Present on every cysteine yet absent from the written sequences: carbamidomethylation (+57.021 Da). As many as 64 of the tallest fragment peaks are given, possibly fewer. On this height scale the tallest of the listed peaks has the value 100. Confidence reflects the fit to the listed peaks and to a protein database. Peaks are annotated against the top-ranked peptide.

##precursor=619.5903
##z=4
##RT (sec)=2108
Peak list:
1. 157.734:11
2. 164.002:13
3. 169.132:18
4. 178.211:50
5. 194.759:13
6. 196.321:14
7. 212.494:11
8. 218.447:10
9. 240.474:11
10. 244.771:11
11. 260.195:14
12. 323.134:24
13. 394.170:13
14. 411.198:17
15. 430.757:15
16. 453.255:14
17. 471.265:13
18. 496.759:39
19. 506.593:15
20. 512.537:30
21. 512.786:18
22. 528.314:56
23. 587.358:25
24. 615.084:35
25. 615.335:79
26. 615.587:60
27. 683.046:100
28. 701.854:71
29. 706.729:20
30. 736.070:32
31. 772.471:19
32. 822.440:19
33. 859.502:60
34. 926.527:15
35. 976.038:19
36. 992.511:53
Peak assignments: 260.195 [y2 +IK], 587.358 [y5 +PMV], 772.471 [y7 +GK], 859.502 [y8 +S], 528.314 [y10^2 +PV], 683.046 [y19^3], 706.729 [y20^3 +A], 411.198 [b5-H2O], 701.854 [b14-H2O^2], 615.084 [prec-H2O^4], 615.335 [prec-NH3^4], 615.587 [prec-NH3^4 iso1]
First choice: QAASAPPLRELGNDPVSGKPMVIK - good, 90%
Modifications: none
Calculated mass: 2474.3315 Da
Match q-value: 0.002
Stretches of unproven order: Q1-S4, P6-D14, P15-V16, G18-K19, P20-V22, I23-K24

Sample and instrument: The sample comes from Mycolicibacterium smegmatis. Recorded for this sample: material: cells; genotype: ApeB-FLAG; treatment: anhydrotetracycline induction; dose: 10 ng/mL anhydrotetracycline; time: exponential phase (6 h); medium: Middlebrook 7H9 with 0.2% glycerol and 0.05% Tween 80; extract: anti-FLAG immunoprecipitation eluate. Proteins were proteolysed with trypsin. Acquisition details: instrument Orbitrap Fusion Lumos, fragmentation HCD.